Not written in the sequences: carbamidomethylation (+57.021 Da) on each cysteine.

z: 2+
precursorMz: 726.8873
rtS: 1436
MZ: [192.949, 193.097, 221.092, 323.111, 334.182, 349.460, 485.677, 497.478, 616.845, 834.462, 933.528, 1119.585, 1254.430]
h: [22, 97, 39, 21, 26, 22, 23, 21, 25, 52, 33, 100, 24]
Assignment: GYLGEVESETIKK
Probability correct: 0.90
PTMs: none; Molecular formula: C64H105N15O23; Mass error: +6.4 ppm; Matched intensity: 74%; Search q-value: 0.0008; Stretches of unproven order: G1-Y2, G4-E5, E7-K13
Matched peaks: 1119.585 -> y10 | 193.097 -> a2 | 834.462 -> y7 | 221.092 -> b2 | 933.528 -> y8 | 334.182 -> b3 | 616.845 -> y11++

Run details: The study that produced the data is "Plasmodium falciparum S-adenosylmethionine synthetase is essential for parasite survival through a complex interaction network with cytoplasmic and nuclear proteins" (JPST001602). Recorded for this sample: organism: Plasmodium falciparum; strain: NF54; extract: streptavidin pull-down of biotinylated proteins; method: nanoLC-MS/MS Orbitrap Exploris 480 DDA positive mode. The peptides come from proteins digested with trypsin. For these spectra the fragmentation method was HCD.